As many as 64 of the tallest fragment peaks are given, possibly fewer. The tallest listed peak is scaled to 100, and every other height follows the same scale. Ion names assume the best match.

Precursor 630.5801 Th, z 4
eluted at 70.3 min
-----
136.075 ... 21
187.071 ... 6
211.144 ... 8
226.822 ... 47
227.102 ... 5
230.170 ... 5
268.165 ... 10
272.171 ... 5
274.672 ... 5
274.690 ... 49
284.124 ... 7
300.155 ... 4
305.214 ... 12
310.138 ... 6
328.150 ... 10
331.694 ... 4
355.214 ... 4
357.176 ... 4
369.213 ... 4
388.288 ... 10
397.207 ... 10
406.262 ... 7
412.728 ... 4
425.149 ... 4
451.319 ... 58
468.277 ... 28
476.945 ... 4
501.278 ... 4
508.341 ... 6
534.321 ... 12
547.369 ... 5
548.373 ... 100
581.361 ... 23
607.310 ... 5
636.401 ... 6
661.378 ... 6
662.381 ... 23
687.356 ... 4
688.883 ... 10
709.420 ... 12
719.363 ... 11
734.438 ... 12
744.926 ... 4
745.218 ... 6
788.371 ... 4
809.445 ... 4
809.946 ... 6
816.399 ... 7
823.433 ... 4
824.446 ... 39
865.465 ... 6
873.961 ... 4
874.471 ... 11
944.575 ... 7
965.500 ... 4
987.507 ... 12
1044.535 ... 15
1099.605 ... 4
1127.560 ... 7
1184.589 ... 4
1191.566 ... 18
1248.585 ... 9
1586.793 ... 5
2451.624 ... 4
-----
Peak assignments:
- 451.32: y1+
- 548.37: y2+
- 274.69: y2++
- 734.44: y4+
- 944.58: y6+
- 468.28: b1+
- 581.36: b2+
- 709.42: b3+
- 824.45: b4+
- 987.51: b5+
- 1044.54: b6+
- 1191.57: b7+
- 1248.59: b8+
- 1184.59: b8-CH4SO+
- 187.07: int(GE)
- 211.14: int(PL)
- 227.10: int(PE)
- 268.17: int(PLG)
- 284.12: int(GPE)
- 300.16: int(LGE)
- 310.14: int(PET-H2O)
- 328.15: int(PET)
- 357.18: int(LQD)
- 369.21: int(TPLG)
- 397.21: int(PLGE)
- 425.15: int(YGM(+15.99)G)
- 136.08: Imm-Y
- 305.21: whole tag
Candidate: (+304.21)-YLQDYGM(+15.99)GPETPLGEPK(+304.21)
Confidence: 99%
Intensity explained: 65%
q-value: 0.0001
Stretches of unproven order: P9-T11, P12-L13, G14-E15
Probably co-isolated: (+304.21)-TQQIEELQK(+304.21)EWTQPR/4 at m/z 631.35, with y2+ 272.17, y4+ 501.28, b2+ 534.32, b3+ 662.38, y5+ 687.36, y6+ 816.40

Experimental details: Protein cleavage by trypsin. These spectra were measured on Orbitrap Fusion Lumos.